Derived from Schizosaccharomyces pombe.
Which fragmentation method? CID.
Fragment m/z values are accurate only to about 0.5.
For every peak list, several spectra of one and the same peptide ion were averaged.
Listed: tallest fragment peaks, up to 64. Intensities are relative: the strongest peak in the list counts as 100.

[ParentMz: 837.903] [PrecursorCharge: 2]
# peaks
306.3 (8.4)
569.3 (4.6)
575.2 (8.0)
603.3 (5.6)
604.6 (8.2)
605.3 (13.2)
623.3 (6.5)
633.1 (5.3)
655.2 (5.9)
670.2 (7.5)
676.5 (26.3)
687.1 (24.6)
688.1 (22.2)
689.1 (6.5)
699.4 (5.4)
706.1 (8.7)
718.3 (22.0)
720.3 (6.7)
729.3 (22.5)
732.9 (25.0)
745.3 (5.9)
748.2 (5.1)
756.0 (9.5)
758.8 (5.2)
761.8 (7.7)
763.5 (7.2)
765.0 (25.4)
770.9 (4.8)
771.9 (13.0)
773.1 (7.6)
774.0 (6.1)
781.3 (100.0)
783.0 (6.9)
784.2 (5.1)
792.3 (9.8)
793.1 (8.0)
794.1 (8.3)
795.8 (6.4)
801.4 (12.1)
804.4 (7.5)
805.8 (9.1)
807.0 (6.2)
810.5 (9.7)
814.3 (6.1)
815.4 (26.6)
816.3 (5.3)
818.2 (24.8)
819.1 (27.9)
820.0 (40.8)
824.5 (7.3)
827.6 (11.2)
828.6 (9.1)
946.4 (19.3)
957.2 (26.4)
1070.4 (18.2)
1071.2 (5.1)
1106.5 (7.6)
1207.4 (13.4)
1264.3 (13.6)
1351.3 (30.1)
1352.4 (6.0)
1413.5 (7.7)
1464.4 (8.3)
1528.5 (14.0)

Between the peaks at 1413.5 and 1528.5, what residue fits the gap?
Taking the difference yields 115.0, in agreement with aspartate (D), residue mass 115.0.

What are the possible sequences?
1) IPLSGHLDIC(+57.02)C(+57.02)FDK (prob. 99%)

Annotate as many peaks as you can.
781.3 (y13^2), 1351.3 (y11), 815.4 (b8-H2O), 957.2 (y7), 676.5 (y11^2), 765.0 (b13^2), 732.9 (y12^2), 729.3 (y5), 718.3 (b7), 946.4 (b9), 1070.4 (y8), 1528.5 (b13), 1264.3 (y10), 1207.4 (y9), 605.3 (b6), 1464.4 (y12), 604.6 (y9^2), 1413.5 (b12), 1106.5 (b10), 1352.4 (y11+i), 816.3 (b8-H2O+i), 569.3 (y4)